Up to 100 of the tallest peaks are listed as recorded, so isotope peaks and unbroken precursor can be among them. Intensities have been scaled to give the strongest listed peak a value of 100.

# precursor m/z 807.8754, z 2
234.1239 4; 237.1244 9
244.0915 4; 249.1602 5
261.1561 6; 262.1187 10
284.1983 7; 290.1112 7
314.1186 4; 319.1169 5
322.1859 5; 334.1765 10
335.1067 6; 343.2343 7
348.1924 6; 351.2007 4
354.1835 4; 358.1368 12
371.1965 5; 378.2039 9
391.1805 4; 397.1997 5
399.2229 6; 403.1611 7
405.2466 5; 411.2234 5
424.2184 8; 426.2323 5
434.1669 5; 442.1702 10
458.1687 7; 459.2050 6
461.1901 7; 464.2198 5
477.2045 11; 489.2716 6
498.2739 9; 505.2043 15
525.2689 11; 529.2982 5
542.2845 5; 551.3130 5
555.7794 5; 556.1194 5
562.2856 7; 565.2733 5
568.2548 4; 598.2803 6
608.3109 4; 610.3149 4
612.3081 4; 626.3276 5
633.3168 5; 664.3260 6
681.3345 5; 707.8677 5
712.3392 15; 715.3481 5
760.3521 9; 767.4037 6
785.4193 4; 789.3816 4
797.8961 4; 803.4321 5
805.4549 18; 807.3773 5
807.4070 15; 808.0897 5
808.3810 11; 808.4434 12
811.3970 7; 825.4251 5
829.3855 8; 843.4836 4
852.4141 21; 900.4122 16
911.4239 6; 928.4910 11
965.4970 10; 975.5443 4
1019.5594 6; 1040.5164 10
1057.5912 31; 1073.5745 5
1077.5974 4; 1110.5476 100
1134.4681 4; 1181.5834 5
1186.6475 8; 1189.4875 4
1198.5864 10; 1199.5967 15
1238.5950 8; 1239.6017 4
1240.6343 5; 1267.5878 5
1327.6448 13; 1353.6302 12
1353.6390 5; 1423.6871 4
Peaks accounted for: 234.1239 is a_2 | 244.0915 is DGA internal | 262.1187 is b_2 | 334.1765 is y_3-17 | 351.2007 is y_3 | 434.1669 is b_4 | 498.2739 is y_4 | 505.2043 is b_5 | 555.7794 is y_10(2+) | 715.3481 is b_7 | 900.4122 is y_8 | 1110.5476 is y_10 | 1181.5834 is y_11 | 1238.5950 is y_12 | 1239.6017 is y_12+i | 1353.6302 is y_13
Top candidate: NFDGAPIADSEFFGK
Confidence: 99%
Other possibilities: none found
Modified residues: none
Matched intensity: 26%
Cleavages seen: 7 of 14
Neutral mass: 1613.736 Da
Specificity: one end was not made by the enzyme

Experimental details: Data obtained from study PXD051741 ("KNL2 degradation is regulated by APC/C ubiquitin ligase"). The material is from Arabidopsis thaliana. Sample conditions: extract: IgG bead affinity purification, in-gel tryptic digest. The proteins underwent trypsin digestion. Measurements were performed with maXis as the instrument.